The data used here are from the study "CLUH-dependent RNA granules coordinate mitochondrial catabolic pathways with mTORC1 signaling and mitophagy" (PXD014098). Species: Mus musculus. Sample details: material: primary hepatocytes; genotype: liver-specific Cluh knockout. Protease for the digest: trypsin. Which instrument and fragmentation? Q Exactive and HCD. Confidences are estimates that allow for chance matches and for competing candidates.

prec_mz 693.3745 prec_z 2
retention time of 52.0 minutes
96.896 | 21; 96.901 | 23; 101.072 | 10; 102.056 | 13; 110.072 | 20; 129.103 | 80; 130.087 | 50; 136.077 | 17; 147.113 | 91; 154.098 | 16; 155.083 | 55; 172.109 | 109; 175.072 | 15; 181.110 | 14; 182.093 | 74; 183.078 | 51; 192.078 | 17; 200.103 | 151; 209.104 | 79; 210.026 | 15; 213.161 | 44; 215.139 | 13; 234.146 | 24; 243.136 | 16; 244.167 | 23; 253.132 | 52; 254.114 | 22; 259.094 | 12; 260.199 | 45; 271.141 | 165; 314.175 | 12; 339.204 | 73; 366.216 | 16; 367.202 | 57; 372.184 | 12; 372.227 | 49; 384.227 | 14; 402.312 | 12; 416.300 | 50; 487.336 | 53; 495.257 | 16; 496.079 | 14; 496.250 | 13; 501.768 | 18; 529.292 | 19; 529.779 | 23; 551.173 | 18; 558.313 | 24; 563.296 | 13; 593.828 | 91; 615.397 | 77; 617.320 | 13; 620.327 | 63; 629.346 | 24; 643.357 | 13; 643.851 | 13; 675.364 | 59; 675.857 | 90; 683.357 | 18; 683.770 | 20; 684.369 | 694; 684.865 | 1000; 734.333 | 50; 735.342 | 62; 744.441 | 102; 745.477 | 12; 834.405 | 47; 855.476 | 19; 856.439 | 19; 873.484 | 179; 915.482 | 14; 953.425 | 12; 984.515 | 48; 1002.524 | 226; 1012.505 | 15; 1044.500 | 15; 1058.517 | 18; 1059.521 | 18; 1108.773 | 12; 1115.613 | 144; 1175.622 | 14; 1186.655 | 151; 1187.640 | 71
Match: QAALEEEQARLK
Confidence in the match: confident
Modifications: none
Molecular formula: C58H100N18O21
Theoretical neutral mass: 1384.7310 Da
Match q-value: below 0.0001
Protein match: Phosphatidylinositol-binding clathrin assembly protein (Picalm, Q7M6Y3)
Protein's organism: Mus musculus
Measured neutral mass: 1384.734 Da
Fragment assignments:
p-NH3 2+: 684.865
p-H2O 2+: 684.369
y8: 1002.524
y7: 873.484
b3: 271.141
y10: 1186.655
b2: 200.103
y9: 1115.613
a2: 172.109
y6: 744.441
y10 2+: 593.828
y1: 147.113
y1-H2O: 129.103
y5: 615.397
b2-H2O: 182.093
b11 2+: 620.327
b4-NH3: 367.202
y4: 487.336
b3-H2O: 253.132
b2-NH3: 183.078
y1-NH3: 130.087
y3: 416.300
y8-H2O: 984.515
y2: 260.199
y9 2+: 558.313
y11 2+: 629.346
b3-NH3: 254.114
y7-H2O: 855.476
y8 2+: 501.768
b4-H2O: 366.216
b5-H2O: 495.257
internal LE: 243.136
b4: 384.227
internal LE-CO: 215.139
b5-NH3: 496.250
immonium E: 102.056
b9-NH3: 953.425
internal ALE: 314.175
internal EE: 259.094
a1: 101.072